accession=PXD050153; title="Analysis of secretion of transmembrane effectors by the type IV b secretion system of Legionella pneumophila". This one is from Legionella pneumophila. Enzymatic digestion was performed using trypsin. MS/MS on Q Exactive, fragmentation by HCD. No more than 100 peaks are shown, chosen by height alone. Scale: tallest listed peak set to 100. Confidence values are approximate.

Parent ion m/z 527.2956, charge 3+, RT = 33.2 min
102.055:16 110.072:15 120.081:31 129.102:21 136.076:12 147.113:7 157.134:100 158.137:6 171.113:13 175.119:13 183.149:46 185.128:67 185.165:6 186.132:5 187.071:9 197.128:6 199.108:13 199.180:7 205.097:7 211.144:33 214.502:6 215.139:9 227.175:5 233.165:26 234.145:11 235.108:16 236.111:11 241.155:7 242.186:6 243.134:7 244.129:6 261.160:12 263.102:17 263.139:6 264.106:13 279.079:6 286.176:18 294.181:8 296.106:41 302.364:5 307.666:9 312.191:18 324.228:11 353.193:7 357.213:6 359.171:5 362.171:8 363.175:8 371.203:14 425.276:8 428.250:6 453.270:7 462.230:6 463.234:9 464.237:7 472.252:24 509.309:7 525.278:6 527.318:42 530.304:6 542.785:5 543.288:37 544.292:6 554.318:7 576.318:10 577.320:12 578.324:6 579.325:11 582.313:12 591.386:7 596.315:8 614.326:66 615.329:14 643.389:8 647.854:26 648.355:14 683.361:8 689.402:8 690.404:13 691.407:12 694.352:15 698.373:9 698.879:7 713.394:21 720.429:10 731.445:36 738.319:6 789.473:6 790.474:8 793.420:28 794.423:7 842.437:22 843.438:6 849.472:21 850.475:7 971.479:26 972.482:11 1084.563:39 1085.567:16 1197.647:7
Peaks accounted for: [(147.113, "y1"), (234.145, "y2"), (371.203, "y3"), (472.252, "y4"), (543.288, "y5"), (614.326, "y6"), (307.666, "y6 2+"), (713.394, "y7"), (842.437, "y8"), (971.479, "y9"), (1084.563, "y10"), (542.785, "y10 2+"), (1197.647, "y11"), (647.854, "y12 2+"), (698.373, "y13 2+"), (185.128, "b2"), (286.176, "b3"), (129.102, "y1-H2O"), (353.193, "y3-H2O"), (525.278, "y5-H2O"), (596.315, "y6-H2O"), (591.386, "b6-H2O"), (720.429, "b7-H2O"), (849.472, "b8-H2O"), (157.134, "a2"), (171.113, "int. VA"), (183.149, "int. PI-CO"), (197.128, "int. LT-H2O"), (199.108, "int. TP"), (199.180, "int. IL-CO"), (211.144, "int. PI"), (215.139, "int. LT"), (227.175, "int. IL"), (243.134, "int. LE"), (244.129, "int. AAT"), (294.181, "int. LTP-H2O"), (312.191, "int. LTP"), (324.228, "int. PIL"), (425.276, "int. LTPI"), (453.270, "int. PILE"), (582.313, "int. PILEE"), (102.055, "E immonium"), (110.072, "H immonium"), (158.137, "a2 isotope"), (186.132, "b2 isotope"), (544.292, "y5 isotope"), (615.329, "y6 isotope"), (648.355, "y12 2+ isotope"), (698.879, "y13 2+ isotope"), (843.438, "y8 isotope"), (850.475, "b8-H2O isotope"), (972.482, "y9 isotope"), (1085.567, "y10 isotope")]
Peptide call: ALTPILEEVAATHSK [99%]
Mass error: +2.1 ppm | Share of listed intensity explained: 62% | Backbone bonds with an ion: 13 of 14 | From protein: Thioredoxin (trxA, A0A0C9PUY8) | Organism: Legionella pneumophila | Residues whose order the peaks leave open: A1-L2